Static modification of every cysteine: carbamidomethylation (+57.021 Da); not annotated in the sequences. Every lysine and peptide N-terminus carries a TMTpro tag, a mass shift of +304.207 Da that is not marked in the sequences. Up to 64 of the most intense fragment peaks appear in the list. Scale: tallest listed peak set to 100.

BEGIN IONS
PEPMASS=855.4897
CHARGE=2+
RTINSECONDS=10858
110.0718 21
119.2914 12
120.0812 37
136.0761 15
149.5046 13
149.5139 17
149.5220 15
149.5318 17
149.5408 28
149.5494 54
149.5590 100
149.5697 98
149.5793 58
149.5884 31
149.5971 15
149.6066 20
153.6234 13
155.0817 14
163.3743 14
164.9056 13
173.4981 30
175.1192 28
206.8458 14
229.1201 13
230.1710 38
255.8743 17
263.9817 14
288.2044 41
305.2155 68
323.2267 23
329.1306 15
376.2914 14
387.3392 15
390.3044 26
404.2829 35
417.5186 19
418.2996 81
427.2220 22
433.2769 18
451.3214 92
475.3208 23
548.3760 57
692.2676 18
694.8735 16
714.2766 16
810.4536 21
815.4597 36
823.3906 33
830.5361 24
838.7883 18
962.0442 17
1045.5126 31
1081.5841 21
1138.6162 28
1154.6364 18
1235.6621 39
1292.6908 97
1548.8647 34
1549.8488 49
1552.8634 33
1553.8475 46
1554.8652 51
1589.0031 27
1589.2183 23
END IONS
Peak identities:
175.1192 → y1 +R
288.2044 → y2 +L
815.4597 → y7
1138.6162 → y10 +PPE
1235.6621 → y11 +P
1292.6908 → y12 +G
418.2996 → b1 +L
475.3208 → b2 +G
1081.5841 → b8
390.3044 → a1
305.2155 → intact tag
Assignment: LGPPPEGELVELR (secure, 99%)
Modifications: only the fixed ones | Error: -2.1 ppm | Bonds covered: 7 of 12 | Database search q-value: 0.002 | Precursor neutral mass: 1708.965 Da | Order taken from the database: P4-E6, G7-E8, L9-E11

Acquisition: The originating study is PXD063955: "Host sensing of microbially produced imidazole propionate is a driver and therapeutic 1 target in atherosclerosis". Source species: Mus musculus. Proteins were cut into peptides with trypsin. For these measurements the instrument was Orbitrap Fusion and fragmentation was done by HCD.